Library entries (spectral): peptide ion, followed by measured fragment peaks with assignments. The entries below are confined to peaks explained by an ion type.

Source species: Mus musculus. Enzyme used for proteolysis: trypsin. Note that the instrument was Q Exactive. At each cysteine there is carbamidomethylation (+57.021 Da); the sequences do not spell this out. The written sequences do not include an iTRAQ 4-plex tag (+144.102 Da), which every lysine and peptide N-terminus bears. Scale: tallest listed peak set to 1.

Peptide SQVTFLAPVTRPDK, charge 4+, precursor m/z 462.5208
- mz 120.081 abund 0.373 [imm. F]
- mz 145.109 abund 0.265 [cleaved tag]
- mz 169.134 abund 0.159 [PV-CO internal]
- mz 197.129 abund 0.062 [PV internal]
- mz 232.141 abund 0.046 [b1]
- mz 291.215 abund 0.575 [y1]
- mz 319.526 abund 0.091 [y7 3+]
- mz 360.200 abund 0.237 [b2]
- mz 380.725 abund 0.150 [y5 2+]
- mz 406.241 abund 0.148 [y2]
- mz 430.259 abund 0.238 [y6 2+]
- mz 431.273 abund 0.069 [a3]
- mz 459.269 abund 0.253 [b3]
- mz 470.274 abund 0.056 [y7-NH3 2+]
- mz 478.786 abund 1.000 [y7 2+]
- mz 503.295 abund 0.186 [y3]
- mz 514.305 abund 0.328 [y8 2+]
- mz 542.306 abund 0.497 [b4-H2O]
- mz 560.316 abund 0.177 [b4]
- mz 570.847 abund 0.060 [y9 2+]
- mz 666.357 abund 0.110 [PVTRPD internal]
- mz 689.374 abund 0.208 [b5-H2O]
- mz 707.385 abund 0.177 [b5]
- mz 956.566 abund 0.058 [y7]
Estimated confidence: confident, 99%